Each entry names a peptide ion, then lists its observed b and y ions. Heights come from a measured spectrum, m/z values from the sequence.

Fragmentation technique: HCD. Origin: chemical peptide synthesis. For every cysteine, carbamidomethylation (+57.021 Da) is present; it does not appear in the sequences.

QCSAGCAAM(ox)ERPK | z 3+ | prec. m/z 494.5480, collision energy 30
m/z:676.345 RelativeIntensity:100.0 ion:y5;
m/z:597.274 RelativeIntensity:89.0 ion:y11 2+;
m/z:518.239 RelativeIntensity:85.1 ion:y9 2+;
m/z:747.382 RelativeIntensity:82.0 ion:y6;
m/z:818.419 RelativeIntensity:50.7 ion:y7;
m/z:529.309 RelativeIntensity:49.2 ion:y4;
m/z:553.758 RelativeIntensity:43.2 ion:y10 2+;
m/z:147.113 RelativeIntensity:42.7 ion:y1;
m/z:289.096 RelativeIntensity:19.4 ion:b2;
m/z:244.166 RelativeIntensity:16.3 ion:y2;
m/z:400.267 RelativeIntensity:14.8 ion:y3;
m/z:677.289 RelativeIntensity:13.0 ion:y12 2+;
m/z:409.713 RelativeIntensity:10.5 ion:y7 2+

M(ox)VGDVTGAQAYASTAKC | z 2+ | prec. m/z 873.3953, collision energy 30
m/z:1228.563 RelativeIntensity:100.0 ion:y12;
m/z:419.159 RelativeIntensity:87.9 ion:b4;
m/z:1127.515 RelativeIntensity:67.6 ion:y11;
m/z:247.111 RelativeIntensity:59.2 ion:b2;
m/z:637.297 RelativeIntensity:41.6 ion:y6;
m/z:566.260 RelativeIntensity:40.2 ion:y5;
m/z:1499.679 RelativeIntensity:40.1 ion:y15;
m/z:800.361 RelativeIntensity:38.5 ion:y7;
m/z:871.398 RelativeIntensity:32.7 ion:y8;
m/z:307.143 RelativeIntensity:31.0 ion:y2;
m/z:999.456 RelativeIntensity:27.9 ion:y9;
m/z:518.228 RelativeIntensity:26.4 ion:b5;
m/z:304.133 RelativeIntensity:23.3 ion:b3;
m/z:378.181 RelativeIntensity:21.6 ion:y3;
m/z:1070.494 RelativeIntensity:18.0 ion:y10;
m/z:1327.631 RelativeIntensity:17.8 ion:y13;
m/z:479.228 RelativeIntensity:16.1 ion:y4;
m/z:619.276 RelativeIntensity:14.3 ion:b6;
m/z:179.048 RelativeIntensity:11.5 ion:y1;
m/z:1442.658 RelativeIntensity:10.2 ion:y14;
m/z:946.430 RelativeIntensity:8.7 ion:b10;
m/z:747.334 RelativeIntensity:8.3 ion:b8;
m/z:1109.493 RelativeIntensity:8.0 ion:b11;
m/z:875.393 RelativeIntensity:5.4 ion:b9;
m/z:500.232 RelativeIntensity:4.6 ion:y9 2+;
m/z:676.297 RelativeIntensity:4.1 ion:b7;
m/z:1180.530 RelativeIntensity:3.3 ion:b12;
m/z:750.343 RelativeIntensity:2.3 ion:y15 2+

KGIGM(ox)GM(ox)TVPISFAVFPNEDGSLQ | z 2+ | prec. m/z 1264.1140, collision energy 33
m/z:859.379 RelativeIntensity:100.0 ion:y8;
m/z:907.438 RelativeIntensity:43.3 ion:b9;
m/z:1006.448 RelativeIntensity:31.5 ion:y9;
m/z:147.076 RelativeIntensity:15.7 ion:y1;
m/z:260.160 RelativeIntensity:14.1 ion:y2;
m/z:648.284 RelativeIntensity:10.9 ion:y6;
m/z:519.241 RelativeIntensity:9.8 ion:y5;
m/z:1117.574 RelativeIntensity:7.8 ion:b11;
m/z:711.860 RelativeIntensity:6.9 ion:b14 2+;
m/z:808.369 RelativeIntensity:4.9 ion:b8;
m/z:404.214 RelativeIntensity:3.7 ion:y4;
m/z:762.326 RelativeIntensity:3.7 ion:y7;
m/z:707.321 RelativeIntensity:3.0 ion:b7;
m/z:503.265 RelativeIntensity:3.0 ion:b5;
m/z:602.807 RelativeIntensity:2.9 ion:b12 2+;
m/z:299.208 RelativeIntensity:2.8 ion:b3;
m/z:676.341 RelativeIntensity:2.4 ion:b13 2+;
m/z:560.286 RelativeIntensity:2.3 ion:b6;
m/z:347.193 RelativeIntensity:2.1 ion:y3;
m/z:1422.712 RelativeIntensity:2.1 ion:b14;
m/z:940.476 RelativeIntensity:2.0 ion:b18 2+;
m/z:1204.606 RelativeIntensity:2.0 ion:b12;
m/z:1351.675 RelativeIntensity:1.7 ion:b13;
m/z:1521.780 RelativeIntensity:1.6 ion:b15;
m/z:1105.516 RelativeIntensity:1.4 ion:y10;
m/z:356.229 RelativeIntensity:1.2 ion:b4;
m/z:1004.490 RelativeIntensity:0.9 ion:b10;
m/z:1176.553 RelativeIntensity:0.7 ion:y11

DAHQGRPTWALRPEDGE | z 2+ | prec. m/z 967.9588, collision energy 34
m/z:865.922 RelativeIntensity:100.0 ion:b15 2+;
m/z:324.130 RelativeIntensity:85.7 ion:b3;
m/z:910.445 RelativeIntensity:67.5 ion:y16 2+;
m/z:808.408 RelativeIntensity:53.5 ion:b14 2+;
m/z:546.204 RelativeIntensity:38.0 ion:y5;
m/z:695.360 RelativeIntensity:33.3 ion:b12 2+;
m/z:452.189 RelativeIntensity:25.8 ion:b4;
m/z:665.311 RelativeIntensity:23.7 ion:b6;
m/z:187.071 RelativeIntensity:17.8 ion:b2;
m/z:148.060 RelativeIntensity:17.1 ion:y1;
m/z:560.768 RelativeIntensity:11.6 ion:b10 2+;
m/z:886.427 RelativeIntensity:10.1 ion:y8;
m/z:509.210 RelativeIntensity:10.0 ion:b5;
m/z:702.305 RelativeIntensity:9.8 ion:y6;
m/z:894.432 RelativeIntensity:7.9 ion:b16 2+;
m/z:815.389 RelativeIntensity:7.8 ion:y7;
m/z:617.310 RelativeIntensity:6.7 ion:b11 2+;
m/z:205.082 RelativeIntensity:5.3 ion:y2

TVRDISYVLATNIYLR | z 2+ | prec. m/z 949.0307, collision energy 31
m/z:175.119 RelativeIntensity:100.0 ion:y1;
m/z:1312.726 RelativeIntensity:82.1 ion:y11;
m/z:472.251 RelativeIntensity:64.7 ion:b4;
m/z:963.562 RelativeIntensity:54.2 ion:y8;
m/z:934.499 RelativeIntensity:46.7 ion:b8;
m/z:850.478 RelativeIntensity:45.5 ion:y7;
m/z:1062.631 RelativeIntensity:35.0 ion:y9;
m/z:1540.837 RelativeIntensity:32.8 ion:y13;
m/z:357.224 RelativeIntensity:31.8 ion:b3;
m/z:1225.694 RelativeIntensity:30.9 ion:y10;
m/z:1047.583 RelativeIntensity:30.8 ion:b9;
m/z:1425.810 RelativeIntensity:27.2 ion:y12;
m/z:1118.620 RelativeIntensity:24.0 ion:b10;
m/z:1333.711 RelativeIntensity:22.3 ion:b12;
m/z:848.973 RelativeIntensity:22.0 ion:y14 2+;
m/z:779.441 RelativeIntensity:22.0 ion:y6;
m/z:559.814 RelativeIntensity:19.8 ion:b10 2+;
m/z:835.431 RelativeIntensity:19.2 ion:b7;
m/z:723.901 RelativeIntensity:18.9 ion:b13 2+;
m/z:524.295 RelativeIntensity:11.2 ion:b9 2+;
m/z:1722.943 RelativeIntensity:10.4 ion:b15;
m/z:610.338 RelativeIntensity:10.1 ion:b11 2+;
m/z:467.753 RelativeIntensity:9.8 ion:b8 2+;
m/z:201.123 RelativeIntensity:9.6 ion:b2;
m/z:898.507 RelativeIntensity:8.7 ion:y15 2+;
m/z:451.266 RelativeIntensity:7.7 ion:y3;
m/z:564.350 RelativeIntensity:6.9 ion:y4;
m/z:585.336 RelativeIntensity:6.6 ion:b5

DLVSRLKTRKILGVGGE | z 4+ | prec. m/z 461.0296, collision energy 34
m/z:148.060 RelativeIntensity:100.0 ion:y1;
m/z:205.082 RelativeIntensity:38.7 ion:y2;
m/z:229.118 RelativeIntensity:33.6 ion:b2;
m/z:538.333 RelativeIntensity:22.8 ion:y15 3+;
m/z:740.970 RelativeIntensity:21.4 ion:b13 2+;
m/z:655.917 RelativeIntensity:19.2 ion:b11 2+;
m/z:565.353 RelativeIntensity:17.8 ion:b16 3+;
m/z:546.346 RelativeIntensity:11.6 ion:b15 3+;
m/z:527.338 RelativeIntensity:10.5 ion:b14 3+;
m/z:262.103 RelativeIntensity:8.4 ion:y3;
m/z:712.459 RelativeIntensity:7.1 ion:b12 2+;
m/z:494.316 RelativeIntensity:5.9 ion:b13 3+;
m/z:505.311 RelativeIntensity:3.9 ion:y14 3+;
m/z:599.375 RelativeIntensity:3.1 ion:b10 2+;
m/z:571.320 RelativeIntensity:2.3 ion:b5;
m/z:437.614 RelativeIntensity:2.2 ion:b11 3+;
m/z:790.504 RelativeIntensity:2.0 ion:b14 2+;
m/z:713.946 RelativeIntensity:1.8 ion:y13 2+;
m/z:328.187 RelativeIntensity:1.8 ion:b3;
m/z:535.327 RelativeIntensity:1.7 ion:b9 2+;
m/z:475.308 RelativeIntensity:1.6 ion:b12 3+;
m/z:576.028 RelativeIntensity:1.5 ion:y16 3+

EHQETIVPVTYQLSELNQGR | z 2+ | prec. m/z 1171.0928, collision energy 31
m/z:1504.775 RelativeIntensity:100.0 ion:y13;
m/z:837.410 RelativeIntensity:27.5 ion:b7;
m/z:1603.844 RelativeIntensity:24.3 ion:y14;
m/z:267.109 RelativeIntensity:21.8 ion:b2;
m/z:395.167 RelativeIntensity:20.1 ion:b3;
m/z:738.342 RelativeIntensity:19.8 ion:b6;
m/z:625.258 RelativeIntensity:15.9 ion:b5;
m/z:524.210 RelativeIntensity:11.1 ion:b4;
m/z:1308.654 RelativeIntensity:9.2 ion:y11;
m/z:1716.928 RelativeIntensity:5.9 ion:y15;
m/z:803.401 RelativeIntensity:5.5 ion:y7;
m/z:1817.976 RelativeIntensity:4.7 ion:y16;
m/z:587.326 RelativeIntensity:4.6 ion:y5;
m/z:1207.607 RelativeIntensity:4.2 ion:y10;
m/z:1044.543 RelativeIntensity:3.9 ion:y9;
m/z:916.485 RelativeIntensity:3.1 ion:y8;
m/z:716.369 RelativeIntensity:3.1 ion:y6;
m/z:1947.018 RelativeIntensity:3.0 ion:y17;
m/z:1407.723 RelativeIntensity:2.7 ion:y12;
m/z:474.242 RelativeIntensity:2.7 ion:y4;
m/z:175.119 RelativeIntensity:2.1 ion:y1;
m/z:232.140 RelativeIntensity:1.8 ion:y2;
m/z:360.199 RelativeIntensity:1.4 ion:y3;
m/z:1106.572 RelativeIntensity:0.8 ion:y19 2+

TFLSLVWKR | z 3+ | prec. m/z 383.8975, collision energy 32
m/z:489.293 RelativeIntensity:100.0 ion:y3;
m/z:788.478 RelativeIntensity:100.0 ion:y6;
m/z:588.362 RelativeIntensity:78.3 ion:y4;
m/z:175.119 RelativeIntensity:59.9 ion:y1;
m/z:701.446 RelativeIntensity:42.3 ion:y5;
m/z:394.742 RelativeIntensity:28.5 ion:y6 2+;
m/z:303.214 RelativeIntensity:16.6 ion:y2;
m/z:294.684 RelativeIntensity:15.7 ion:y4 2+;
m/z:351.227 RelativeIntensity:12.7 ion:y5 2+;
m/z:249.123 RelativeIntensity:12.4 ion:b2;
m/z:451.285 RelativeIntensity:11.1 ion:y7 2+;
m/z:901.562 RelativeIntensity:5.0 ion:y7

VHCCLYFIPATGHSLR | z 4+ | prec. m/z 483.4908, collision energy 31
m/z:419.730 RelativeIntensity:100.0 ion:y8 2+;
m/z:838.453 RelativeIntensity:30.5 ion:y8;
m/z:670.363 RelativeIntensity:19.5 ion:y6;
m/z:741.400 RelativeIntensity:18.3 ion:y7;
m/z:557.196 RelativeIntensity:17.3 ion:b4;
m/z:670.280 RelativeIntensity:15.2 ion:b5;
m/z:833.343 RelativeIntensity:15.1 ion:b6;
m/z:569.315 RelativeIntensity:11.5 ion:y5;
m/z:980.412 RelativeIntensity:11.1 ion:b7;
m/z:371.204 RelativeIntensity:9.2 ion:y7 2+;
m/z:280.156 RelativeIntensity:8.5 ion:y8 3+;
m/z:335.685 RelativeIntensity:7.8 ion:y6 2+;
m/z:476.272 RelativeIntensity:7.2 ion:y9 2+;
m/z:375.235 RelativeIntensity:5.1 ion:y3;
m/z:237.135 RelativeIntensity:5.1 ion:b2;
m/z:397.165 RelativeIntensity:4.6 ion:b3;
m/z:512.294 RelativeIntensity:4.5 ion:y4;
m/z:175.119 RelativeIntensity:2.9 ion:y1;
m/z:256.651 RelativeIntensity:1.9 ion:y4 2+;
m/z:417.175 RelativeIntensity:1.9 ion:b6 2+;
m/z:335.644 RelativeIntensity:1.7 ion:b5 2+;
m/z:285.161 RelativeIntensity:1.6 ion:y5 2+;
m/z:288.203 RelativeIntensity:1.3 ion:y2;
m/z:279.102 RelativeIntensity:1.3 ion:b4 2+;
m/z:549.806 RelativeIntensity:1.0 ion:y10 2+;
m/z:951.537 RelativeIntensity:0.9 ion:y9;
m/z:490.710 RelativeIntensity:0.8 ion:b7 2+;
m/z:421.228 RelativeIntensity:0.5 ion:y11 3+;
m/z:631.338 RelativeIntensity:0.4 ion:y11 2+;
m/z:1093.496 RelativeIntensity:0.4 ion:b8

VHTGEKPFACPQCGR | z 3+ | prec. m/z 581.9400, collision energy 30
m/z:754.343 RelativeIntensity:100.0 ion:y13 2+;
m/z:237.135 RelativeIntensity:90.8 ion:b2;
m/z:617.282 RelativeIntensity:69.2 ion:y5;
m/z:1092.471 RelativeIntensity:58.5 ion:y9;
m/z:848.350 RelativeIntensity:24.9 ion:y7;
m/z:777.313 RelativeIntensity:23.3 ion:y6;
m/z:703.819 RelativeIntensity:21.0 ion:y12 2+;
m/z:309.145 RelativeIntensity:17.4 ion:y5 2+;
m/z:546.739 RelativeIntensity:16.2 ion:y9 2+;
m/z:610.787 RelativeIntensity:12.6 ion:y10 2+;
m/z:338.182 RelativeIntensity:11.3 ion:b3;
m/z:995.419 RelativeIntensity:9.4 ion:y8;
m/z:564.269 RelativeIntensity:8.0 ion:b10 2+;
m/z:389.160 RelativeIntensity:7.6 ion:y6 2+;
m/z:175.119 RelativeIntensity:6.8 ion:y1;
m/z:484.253 RelativeIntensity:4.2 ion:b9 2+;
m/z:822.872 RelativeIntensity:3.1 ion:y14 2+;
m/z:392.171 RelativeIntensity:2.8 ion:y3;
m/z:520.230 RelativeIntensity:2.5 ion:y4;
m/z:524.246 RelativeIntensity:2.4 ion:b5

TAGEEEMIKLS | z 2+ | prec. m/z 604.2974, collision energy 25
m/z:1035.503 RelativeIntensity:100.0 ion:y9;
m/z:173.092 RelativeIntensity:87.6 ion:b2;
m/z:347.229 RelativeIntensity:74.0 ion:y3;
m/z:861.366 RelativeIntensity:38.9 ion:b8;
m/z:849.439 RelativeIntensity:35.6 ion:y7;
m/z:219.134 RelativeIntensity:31.5 ion:y2;
m/z:748.282 RelativeIntensity:20.8 ion:b7;
m/z:720.396 RelativeIntensity:19.7 ion:y6;
m/z:359.156 RelativeIntensity:19.6 ion:b4;
m/z:989.461 RelativeIntensity:18.8 ion:b9;
m/z:460.313 RelativeIntensity:17.9 ion:y4;
m/z:591.353 RelativeIntensity:17.5 ion:y5;
m/z:230.114 RelativeIntensity:15.9 ion:b3;
m/z:551.776 RelativeIntensity:15.8 ion:b10 2+;
m/z:617.241 RelativeIntensity:9.1 ion:b6;
m/z:978.481 RelativeIntensity:8.3 ion:y8;
m/z:488.199 RelativeIntensity:8.1 ion:b5;
m/z:495.234 RelativeIntensity:6.5 ion:b9 2+;
m/z:1106.540 RelativeIntensity:6.1 ion:y10;
m/z:553.774 RelativeIntensity:4.4 ion:y10 2+;
m/z:1102.545 RelativeIntensity:4.3 ion:b10;
m/z:518.255 RelativeIntensity:3.6 ion:y9 2+;
m/z:489.744 RelativeIntensity:1.5 ion:y8 2+;
m/z:425.223 RelativeIntensity:1.1 ion:y7 2+